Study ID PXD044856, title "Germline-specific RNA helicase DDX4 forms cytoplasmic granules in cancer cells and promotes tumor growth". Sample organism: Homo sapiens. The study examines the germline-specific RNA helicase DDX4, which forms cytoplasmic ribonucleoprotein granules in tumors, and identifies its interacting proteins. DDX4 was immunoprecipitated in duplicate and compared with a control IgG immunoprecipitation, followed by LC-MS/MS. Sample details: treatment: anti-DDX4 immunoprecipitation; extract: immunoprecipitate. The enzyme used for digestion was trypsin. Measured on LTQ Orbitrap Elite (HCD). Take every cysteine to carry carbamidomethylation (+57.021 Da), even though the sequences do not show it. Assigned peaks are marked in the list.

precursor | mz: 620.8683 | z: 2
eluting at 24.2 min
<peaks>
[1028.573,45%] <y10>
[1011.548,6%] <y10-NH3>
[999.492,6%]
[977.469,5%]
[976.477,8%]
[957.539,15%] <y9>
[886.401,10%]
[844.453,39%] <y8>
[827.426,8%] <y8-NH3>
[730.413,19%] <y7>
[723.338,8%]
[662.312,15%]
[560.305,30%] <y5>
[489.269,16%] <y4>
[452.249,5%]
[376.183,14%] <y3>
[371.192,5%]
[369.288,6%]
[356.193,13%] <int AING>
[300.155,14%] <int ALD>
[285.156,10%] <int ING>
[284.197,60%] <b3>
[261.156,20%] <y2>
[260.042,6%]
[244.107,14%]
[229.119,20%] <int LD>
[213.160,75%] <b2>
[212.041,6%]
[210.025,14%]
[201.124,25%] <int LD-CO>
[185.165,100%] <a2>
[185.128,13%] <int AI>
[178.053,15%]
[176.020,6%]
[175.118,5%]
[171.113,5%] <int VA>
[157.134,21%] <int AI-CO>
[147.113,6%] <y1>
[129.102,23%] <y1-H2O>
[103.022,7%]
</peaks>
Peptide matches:
  IVAINGIALDNK 0.99
Mods: none
Theoretical neutral mass: 1239.7187 Da
Matched intensity: 81%
Backbone bonds with an ion: 9 of 11
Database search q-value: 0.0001
Taxon: Homo sapiens
Measured neutral mass: 1239.722 Da
Stretches of unproven order: I1-V2, G6-I7